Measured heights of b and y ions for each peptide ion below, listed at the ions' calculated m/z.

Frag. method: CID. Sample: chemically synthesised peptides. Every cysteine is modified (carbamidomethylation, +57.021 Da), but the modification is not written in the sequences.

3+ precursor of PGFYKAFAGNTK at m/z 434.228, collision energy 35
147.113[1.0] y1
155.081[6.0] b2
297.158[3.0] b5++
302.150[7.0] b3
319.169[9.0] y6++
332.676[15.0] b6++
354.687[4.0] y7++
362.203[2.0] y3
406.211[8.0] b7++
418.735[4.0] y8++
419.225[19.0] y4
465.213[9.0] b4
490.262[36.0] y5
500.267[11.0] y9++
527.261[3.0] b10++
573.801[39.0] y10++
577.785[3.0] b11++
593.308[18.0] b5
602.311[100.0] y11++
637.330[22.0] y6
664.345[3.0] b6
708.367[12.0] y7
836.462[2.0] y8

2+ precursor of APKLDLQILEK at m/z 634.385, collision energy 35
276.155[4.0] y2
297.192[8.0] b3
389.239[6.0] y3
410.276[12.0] b4
502.324[5.0] y4
525.303[8.0] b5
550.340[100.0] y9++
561.332[2.0] b10++
598.866[40.0] y10++
743.466[18.0] y6
766.446[5.0] b7
858.493[34.0] y7
879.530[7.0] b8
971.577[40.0] y8
992.614[8.0] b9
1099.672[11.0] y9
1121.656[7.0] b10

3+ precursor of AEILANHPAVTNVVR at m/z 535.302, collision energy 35
201.087[17.5] b2
314.171[17.5] b3
427.255[11.2] b4
428.256[7.5] y8++
487.299[2.5] y4
496.785[3.8] y9++
498.292[6.2] b5
553.807[17.5] y10++
588.346[2.5] y5
589.325[62.5] y11++
645.867[73.7] y12++
702.410[100.0] y13++
766.931[2.5] y14++
855.505[2.5] y8

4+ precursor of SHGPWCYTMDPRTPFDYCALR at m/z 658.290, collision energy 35
225.098[2.0] b2
260.139[1.0] y4++
288.203[2.0] y2
341.671[5.0] y5++
359.240[5.0] y3
363.145[11.0] b6++
399.184[4.0] y6++
433.549[1.0] y10+++
444.677[12.0] b7++
465.899[2.0] y11+++
472.718[2.0] y7++
495.200[24.0] b8++
496.876[4.0] b12+++
504.242[2.0] y12+++
519.271[9.0] y4
521.245[2.0] y8++
530.559[3.0] b13+++
547.922[9.0] y13+++
560.721[7.0] b9++
562.910[2.0] b14+++
565.252[4.0] b5
571.769[3.0] y9++
581.604[13.0] y14+++
611.933[4.0] b15+++
618.234[35.0] b10++
635.959[16.0] y15+++
649.819[19.0] y10++
666.760[1.0] b11++
682.334[8.0] y5
689.302[5.0] y16+++
698.346[100.0] y11++
704.629[5.0] b17+++
725.282[6.0] b6
744.811[3.0] b12++
751.329[5.0] y17+++
755.859[32.0] y12++
757.973[5.0] b18+++
781.652[5.0] b19+++
783.680[2.0] y18+++
795.335[4.0] b13++
797.361[10.0] y6
802.687[3.0] y19+++
819.347[3.0] b20+++
821.379[43.0] y13++
843.861[2.0] b14++
848.373[3.0] y20+++
871.903[37.0] y14++
888.346[9.0] b7
917.395[4.0] b15++
944.429[4.0] y7
953.435[21.0] y15++
974.909[13.0] b16++
989.393[4.0] b8
1056.441[4.0] b17++

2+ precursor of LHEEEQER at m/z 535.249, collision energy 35
175.119[2.0] y1
251.150[45.0] b2
281.135[2.0] y4++
304.162[2.0] y2
380.193[14.0] b3
432.220[7.0] y3
478.707[74.0] y7++
509.235[5.0] b4
561.263[8.0] y4
638.278[4.0] b5
690.305[23.0] y5
766.337[1.0] b6
819.348[100.0] y6
895.379[4.0] b7

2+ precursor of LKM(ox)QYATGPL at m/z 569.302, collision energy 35
229.155[91.0] y2
242.186[22.0] b2
286.176[73.0] y3
387.224[69.0] y4
389.222[7.0] b3
455.229[3.0] b8++
458.261[76.0] y5
503.755[30.0] b9++
512.760[10.0] y9++
517.280[38.0] b4
621.324[44.0] y6
680.344[80.0] b5
749.383[11.0] y7
751.381[100.0] b6
852.428[95.0] b7
896.418[49.0] y8
909.450[60.0] b8
1006.503[2.0] b9
1024.513[3.0] y9